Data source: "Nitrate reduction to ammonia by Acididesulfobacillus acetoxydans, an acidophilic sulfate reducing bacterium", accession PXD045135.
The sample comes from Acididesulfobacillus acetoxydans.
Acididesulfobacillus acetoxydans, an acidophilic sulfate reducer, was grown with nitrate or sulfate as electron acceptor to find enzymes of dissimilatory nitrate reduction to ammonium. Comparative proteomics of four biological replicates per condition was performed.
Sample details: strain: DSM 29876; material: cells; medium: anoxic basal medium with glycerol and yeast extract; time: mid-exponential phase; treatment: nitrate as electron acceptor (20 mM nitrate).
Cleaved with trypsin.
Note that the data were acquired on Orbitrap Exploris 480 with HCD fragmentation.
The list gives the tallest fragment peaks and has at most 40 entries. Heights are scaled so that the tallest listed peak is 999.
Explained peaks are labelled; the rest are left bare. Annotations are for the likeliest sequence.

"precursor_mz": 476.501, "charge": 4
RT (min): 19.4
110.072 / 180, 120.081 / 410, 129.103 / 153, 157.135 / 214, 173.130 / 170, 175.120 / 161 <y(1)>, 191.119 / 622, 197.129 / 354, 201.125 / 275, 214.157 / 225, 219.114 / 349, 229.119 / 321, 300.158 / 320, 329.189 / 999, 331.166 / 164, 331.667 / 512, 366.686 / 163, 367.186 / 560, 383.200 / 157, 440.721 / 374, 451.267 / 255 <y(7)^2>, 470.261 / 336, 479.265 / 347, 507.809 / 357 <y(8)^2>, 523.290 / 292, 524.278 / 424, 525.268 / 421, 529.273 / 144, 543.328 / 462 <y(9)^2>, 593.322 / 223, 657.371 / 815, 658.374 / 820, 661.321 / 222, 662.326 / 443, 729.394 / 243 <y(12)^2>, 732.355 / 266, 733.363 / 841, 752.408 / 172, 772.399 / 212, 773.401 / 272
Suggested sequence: NMSIDEQALEVDRVKR (fairly high, 90%)
Chemical formula: C78H135N25O28S | Theoretical neutral mass: 1901.9629 Da | Explained intensity: 10% | Backbone bonds with an ion: 5 of 15 | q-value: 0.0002 | From protein: Inosine-5'-monophosphate dehydrogenase (guaB, A0A8S0VY11) | Location: 74-89 | Precursor neutral mass: 1901.975 Da